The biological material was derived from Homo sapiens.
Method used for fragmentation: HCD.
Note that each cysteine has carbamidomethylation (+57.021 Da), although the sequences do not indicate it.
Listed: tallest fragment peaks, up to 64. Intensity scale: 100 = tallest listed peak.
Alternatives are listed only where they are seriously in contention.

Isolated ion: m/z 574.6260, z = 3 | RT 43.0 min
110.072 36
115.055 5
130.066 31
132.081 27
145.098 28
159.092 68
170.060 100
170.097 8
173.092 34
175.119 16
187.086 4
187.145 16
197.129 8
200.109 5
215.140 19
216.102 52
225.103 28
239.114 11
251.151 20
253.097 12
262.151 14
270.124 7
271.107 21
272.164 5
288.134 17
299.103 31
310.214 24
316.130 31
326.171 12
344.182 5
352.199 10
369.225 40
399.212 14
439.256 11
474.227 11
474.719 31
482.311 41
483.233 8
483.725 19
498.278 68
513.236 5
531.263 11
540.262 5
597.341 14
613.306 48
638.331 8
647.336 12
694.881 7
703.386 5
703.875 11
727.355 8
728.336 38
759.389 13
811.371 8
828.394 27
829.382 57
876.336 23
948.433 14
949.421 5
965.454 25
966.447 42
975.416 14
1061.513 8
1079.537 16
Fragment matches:
  175.12 y(1) +R
  262.15 y(2) +S
  399.21 y(3) +H
  200.11 y(3)++
  498.28 y(4) +V
  613.31 y(5) +D
  728.34 y(6) +N[Deamidated]
  829.38 y(7) +T
  966.45 y(8) +H
  483.73 y(8)++
  1079.54 y(9) +L
  540.26 y(9)++
  647.34 y(11)++ +TI
  703.88 y(12)++ +L
  316.13 b(2) +WE
  811.37 y(7)-H2O
  948.43 y(8)-H2O
  949.42 y(8)-NH3
  474.72 y(8)-H2O++
  1061.51 y(9)-H2O
  531.26 y(9)-H2O++
  638.33 y(11)-H2O++
  759.39 y(13)-H2O++
  288.13 a(2)
  187.15 LT-CO internal
  197.13 LT-H2O internal
  215.14 LT internal
  239.11 HT internal
  251.15 LH internal
  326.17 ELT-H2O internal
  344.18 ELT internal
  352.20 LHT internal
  110.07 imm(H)
  159.09 imm(W)
Suggested sequence: WELTILHTN[Deamidated]DVHSR, almost certain
Mods: deamidation on N9; Calculated mass: 1720.8533 Da; Protein match: 5'-nucleotidase (NT5E, P21589); Location: 27-40; Protein's organism: Homo sapiens; Measured neutral mass: 1720.856 Da; Stretches of unproven order: W1-E2, T4-I5